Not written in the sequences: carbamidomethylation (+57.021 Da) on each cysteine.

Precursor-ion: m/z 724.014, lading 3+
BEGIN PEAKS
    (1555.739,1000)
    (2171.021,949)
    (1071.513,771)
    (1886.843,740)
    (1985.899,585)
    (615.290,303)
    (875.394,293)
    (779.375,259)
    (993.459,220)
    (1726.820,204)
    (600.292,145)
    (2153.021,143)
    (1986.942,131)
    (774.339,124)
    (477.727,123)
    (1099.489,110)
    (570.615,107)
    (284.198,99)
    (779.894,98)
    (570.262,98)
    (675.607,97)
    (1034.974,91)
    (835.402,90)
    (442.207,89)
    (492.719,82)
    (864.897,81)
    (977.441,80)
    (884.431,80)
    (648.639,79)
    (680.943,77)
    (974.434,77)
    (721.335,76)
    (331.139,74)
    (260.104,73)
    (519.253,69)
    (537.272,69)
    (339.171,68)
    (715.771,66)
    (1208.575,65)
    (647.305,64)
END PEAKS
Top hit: LAVCGNPATSQPVTSSNHSSR, 0.99
Mods: only the fixed ones
Elemental formula: C87H144N30O33S
Calculated mass: 2169.0233 Da
Share of listed intensity explained: 60%
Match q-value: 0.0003
Observed mass: 2169.020 Da
Residues whose order the peaks leave open: L1-A2, P7-T9, S10-Q11, P12-V13, N17-R21
Identified fragments:
BEGIN PEAKS
    (1555.739,1000) y(15)+
    (2171.021,949) unassigned
    (1071.513,771) y(10)+
    (1886.843,740) y(18)+
    (1985.899,585) y(19)+
    (615.290,303) b(6)+
    (875.394,293) y(8)+
    (779.375,259) unassigned
    (993.459,220) y(19)++
    (1726.820,204) y(17)+
    (600.292,145) y(5)+
    (2153.021,143) unassigned
    (1986.942,131) unassigned
    (774.339,124) y(7)+
    (477.727,123) unassigned
    (1099.489,110) unassigned
    (570.615,107) unassigned
    (284.198,99) b(3)+
    (779.894,98) unassigned
    (570.262,98) unassigned
    (675.607,97) unassigned
    (1034.974,91) unassigned
    (835.402,90) y(16)++
    (442.207,89) unassigned
    (492.719,82) unassigned
    (864.897,81) unassigned
    (977.441,80) unassigned
    (884.431,80) b(9)+
    (648.639,79) unassigned
    (680.943,77) unassigned
    (974.434,77) unassigned
    (721.335,76) y(14)-NH3++
    (331.139,74) unassigned
    (260.104,73) internal VC
    (519.253,69) unassigned
    (537.272,69) unassigned
    (339.171,68) unassigned
    (715.771,66) unassigned
    (1208.575,65) unassigned
    (647.305,64) unassigned
END PEAKS

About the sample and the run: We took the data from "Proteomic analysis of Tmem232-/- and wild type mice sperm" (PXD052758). The specimen is from Mus musculus. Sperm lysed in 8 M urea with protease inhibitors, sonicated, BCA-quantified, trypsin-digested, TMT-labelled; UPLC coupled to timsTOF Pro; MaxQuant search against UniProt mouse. Sample conditions: material: sperm from caudal epididymis; time: 8 weeks old; multiplexed genotypes: Tmem232 knockout and wild type. The enzyme used for digestion was trypsin. Tandem mass spectra were obtained on timsTOF Pro. Charge deconvolution was applied to those fragments whose charge was readable.